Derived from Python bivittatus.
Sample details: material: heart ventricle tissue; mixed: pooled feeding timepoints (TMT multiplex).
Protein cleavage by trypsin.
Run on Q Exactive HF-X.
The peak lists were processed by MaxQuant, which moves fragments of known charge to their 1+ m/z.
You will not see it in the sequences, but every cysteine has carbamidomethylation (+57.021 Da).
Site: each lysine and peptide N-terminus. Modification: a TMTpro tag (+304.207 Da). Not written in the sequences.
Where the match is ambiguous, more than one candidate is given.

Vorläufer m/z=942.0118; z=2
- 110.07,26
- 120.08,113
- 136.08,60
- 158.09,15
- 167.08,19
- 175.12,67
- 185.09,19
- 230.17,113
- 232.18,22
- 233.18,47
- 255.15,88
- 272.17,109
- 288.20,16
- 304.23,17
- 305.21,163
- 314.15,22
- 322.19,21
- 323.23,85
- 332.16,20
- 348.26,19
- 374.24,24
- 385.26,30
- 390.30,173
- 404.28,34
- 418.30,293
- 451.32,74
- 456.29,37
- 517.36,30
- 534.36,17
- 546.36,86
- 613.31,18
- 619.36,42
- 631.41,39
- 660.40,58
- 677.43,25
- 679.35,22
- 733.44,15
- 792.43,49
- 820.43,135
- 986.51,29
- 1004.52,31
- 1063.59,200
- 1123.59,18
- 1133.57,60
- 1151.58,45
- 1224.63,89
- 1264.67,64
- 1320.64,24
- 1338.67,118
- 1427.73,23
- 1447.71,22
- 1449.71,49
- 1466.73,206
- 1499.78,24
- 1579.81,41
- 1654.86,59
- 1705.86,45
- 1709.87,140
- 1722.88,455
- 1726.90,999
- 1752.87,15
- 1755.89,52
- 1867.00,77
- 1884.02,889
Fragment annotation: 120.08 -> imm. F, 136.08 -> imm. Y, 158.09 -> y1-NH3, 175.12 -> y1, 255.15 -> y2-NH3, 272.17 -> y2, 305.21 -> tag ion, 314.15 -> internal PSF-H2O, 332.16 -> internal PSF, 385.26 -> y3, 390.30 -> a1, 418.30 -> b1, 456.29 -> y4, 546.36 -> b2, 619.36 -> y5, 660.40 -> b3, 679.35 -> internal PSFLYA, 792.43 -> a4, 820.43 -> b4, 986.51 -> b6-H2O, 1004.52 -> b6, 1063.59 -> y9, 1123.59 -> a7, 1133.57 -> b7-H2O, 1151.58 -> b7, 1264.67 -> b8, 1320.64 -> y11-NH3, 1427.73 -> b9, 1447.71 -> y12-H2O
Leading candidate: IQNCPSFLYALPR
Match confidence: 0.99
Intensity explained: 35%; Bonds covered: 11 of 12; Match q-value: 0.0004; Organism: Python bivittatus; Residues the ladder does not order: P5-S6